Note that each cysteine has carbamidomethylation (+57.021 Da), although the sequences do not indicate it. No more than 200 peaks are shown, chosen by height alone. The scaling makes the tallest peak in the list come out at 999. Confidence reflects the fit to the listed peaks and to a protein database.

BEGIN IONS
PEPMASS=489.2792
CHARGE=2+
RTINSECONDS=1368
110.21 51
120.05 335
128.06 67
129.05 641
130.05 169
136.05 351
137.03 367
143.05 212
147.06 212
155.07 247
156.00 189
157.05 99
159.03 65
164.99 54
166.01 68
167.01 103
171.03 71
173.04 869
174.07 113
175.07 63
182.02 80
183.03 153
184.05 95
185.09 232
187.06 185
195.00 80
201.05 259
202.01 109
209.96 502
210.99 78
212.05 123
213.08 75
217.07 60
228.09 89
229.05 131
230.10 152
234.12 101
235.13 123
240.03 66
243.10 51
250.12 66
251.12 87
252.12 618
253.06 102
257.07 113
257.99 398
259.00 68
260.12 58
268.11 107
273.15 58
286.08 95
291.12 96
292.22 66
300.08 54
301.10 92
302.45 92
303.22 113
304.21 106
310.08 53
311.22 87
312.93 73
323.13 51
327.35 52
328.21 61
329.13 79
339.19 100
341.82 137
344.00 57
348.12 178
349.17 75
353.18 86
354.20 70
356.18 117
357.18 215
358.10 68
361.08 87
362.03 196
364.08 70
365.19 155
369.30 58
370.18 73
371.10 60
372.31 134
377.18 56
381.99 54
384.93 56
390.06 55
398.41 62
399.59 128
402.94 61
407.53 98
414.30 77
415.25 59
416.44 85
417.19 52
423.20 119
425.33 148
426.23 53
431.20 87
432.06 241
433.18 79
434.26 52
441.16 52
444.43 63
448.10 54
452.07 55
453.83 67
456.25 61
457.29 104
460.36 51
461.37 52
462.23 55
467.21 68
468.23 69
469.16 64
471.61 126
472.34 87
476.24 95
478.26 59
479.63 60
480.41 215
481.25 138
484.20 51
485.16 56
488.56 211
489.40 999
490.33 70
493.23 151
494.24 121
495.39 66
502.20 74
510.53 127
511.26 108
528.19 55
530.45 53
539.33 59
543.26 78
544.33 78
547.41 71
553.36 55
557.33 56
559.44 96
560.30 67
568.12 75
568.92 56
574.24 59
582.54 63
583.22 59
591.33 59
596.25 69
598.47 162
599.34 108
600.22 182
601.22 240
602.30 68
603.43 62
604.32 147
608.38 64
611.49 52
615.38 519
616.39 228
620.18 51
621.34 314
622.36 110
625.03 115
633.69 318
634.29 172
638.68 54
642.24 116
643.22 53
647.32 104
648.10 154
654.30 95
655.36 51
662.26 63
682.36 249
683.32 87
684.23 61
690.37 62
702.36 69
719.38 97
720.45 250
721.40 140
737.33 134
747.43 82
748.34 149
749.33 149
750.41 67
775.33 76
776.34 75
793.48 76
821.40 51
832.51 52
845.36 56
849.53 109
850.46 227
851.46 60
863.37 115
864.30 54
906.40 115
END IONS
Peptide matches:
- AGEVQQLPK[Label:13C(6)15N(2)]	near certain, 99%
Mods: a heavy SILAC label on K9
Intensity explained: 19%
Bond coverage: 8 of 8
Protein match: E3 ubiquitin-protein ligase RSP5 (RSP5, P39940)
Position in protein: 765-773
Organism: Saccharomyces cerevisiae
Ions assigned:
| m/z | ion |
|---|---|
| 155.07 | y1 |
| 252.12 | y2 |
| 365.19 | y3 |
| 493.23 | y4 |
| 621.34 | y5 |
| 720.45 | y6 |
| 849.53 | y7 |
| 906.40 | y8 |
| 129.05 | b2 |
| 257.99 | b3 |
| 357.18 | b4 |
| 485.16 | b5 |
| 137.03 | y1-H2O |
| 234.12 | y2-H2O |
| 235.13 | y2-NH3 |
| 240.03 | b3-H2O |
| 467.21 | b5-H2O |
| 596.25 | b6-NH3 |
| 230.10 | a3 |
| 480.41 | prec-H2O^2 |
| 358.10 | b4 isotope |
| 622.36 | y5 isotope |
| 721.40 | y6 isotope |

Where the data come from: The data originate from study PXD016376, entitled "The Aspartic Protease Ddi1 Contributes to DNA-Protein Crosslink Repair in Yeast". Organism: Saccharomyces cerevisiae. Recorded for this sample: material: chromatin fraction. Proteolysis: trypsin. The instrument was Orbitrap Fusion, and the fragmentation method was HCD. The fragment scans are low resolution (about ±0.5 m/z).